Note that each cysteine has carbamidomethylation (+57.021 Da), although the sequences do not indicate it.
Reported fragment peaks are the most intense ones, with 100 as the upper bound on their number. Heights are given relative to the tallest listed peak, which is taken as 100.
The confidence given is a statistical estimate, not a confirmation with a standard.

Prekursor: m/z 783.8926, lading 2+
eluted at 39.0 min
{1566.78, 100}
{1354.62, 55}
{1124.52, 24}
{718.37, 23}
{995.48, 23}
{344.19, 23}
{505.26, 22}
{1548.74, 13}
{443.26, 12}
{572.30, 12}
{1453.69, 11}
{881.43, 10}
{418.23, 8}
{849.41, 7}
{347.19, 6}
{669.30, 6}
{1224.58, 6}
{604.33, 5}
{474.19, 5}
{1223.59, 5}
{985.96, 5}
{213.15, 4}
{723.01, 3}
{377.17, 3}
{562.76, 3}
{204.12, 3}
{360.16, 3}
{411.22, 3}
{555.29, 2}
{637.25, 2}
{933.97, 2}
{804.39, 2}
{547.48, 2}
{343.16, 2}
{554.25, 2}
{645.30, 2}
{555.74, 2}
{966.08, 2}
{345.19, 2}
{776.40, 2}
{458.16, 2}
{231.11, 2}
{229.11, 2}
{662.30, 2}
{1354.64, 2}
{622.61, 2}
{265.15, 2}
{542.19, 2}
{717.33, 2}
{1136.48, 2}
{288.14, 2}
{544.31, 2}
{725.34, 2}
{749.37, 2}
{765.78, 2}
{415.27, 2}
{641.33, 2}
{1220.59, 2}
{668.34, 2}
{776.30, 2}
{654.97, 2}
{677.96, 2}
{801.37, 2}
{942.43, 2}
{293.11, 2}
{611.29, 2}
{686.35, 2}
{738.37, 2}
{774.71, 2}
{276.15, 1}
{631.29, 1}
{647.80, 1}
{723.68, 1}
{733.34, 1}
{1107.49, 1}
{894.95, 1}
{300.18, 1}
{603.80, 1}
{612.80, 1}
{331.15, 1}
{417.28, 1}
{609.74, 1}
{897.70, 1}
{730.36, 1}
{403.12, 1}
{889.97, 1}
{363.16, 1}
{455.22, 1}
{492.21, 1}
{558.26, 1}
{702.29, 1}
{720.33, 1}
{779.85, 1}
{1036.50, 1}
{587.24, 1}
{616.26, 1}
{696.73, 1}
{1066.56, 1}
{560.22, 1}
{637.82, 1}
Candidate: LVMVENYNVSAAEK (very high, 99%)
Mods: none
Elemental formula: C68H111N17O23S
Calculated monoisotopic mass: 1565.7759 Da
Precursor error: -3.4 ppm
Intensity explained: 73%
Backbone bonds with an ion: 12 of 13
Fragment matches:
276.15	y2
343.16	int VEN
344.19	b3
347.19	y3
360.16	int MVE
415.27	a4
418.23	y4
443.26	b4
474.19	int MVEN
505.26	y5
544.31	a5
554.25	y10-17(2+)
562.76	y10(2+)
572.30	b5
603.80	y11-17(2+)
604.33	y6
668.34	b6-18
669.30	y12-17(2+)
686.35	b6
718.37	y7
849.41	b7
881.43	y8
995.48	y9
1107.49	y10-17
1124.52	y10
1220.59	b11
1223.59	y11
1354.62	y12
1453.69	y13
1566.78	precursor

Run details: The peptides result from digestion with trypsin.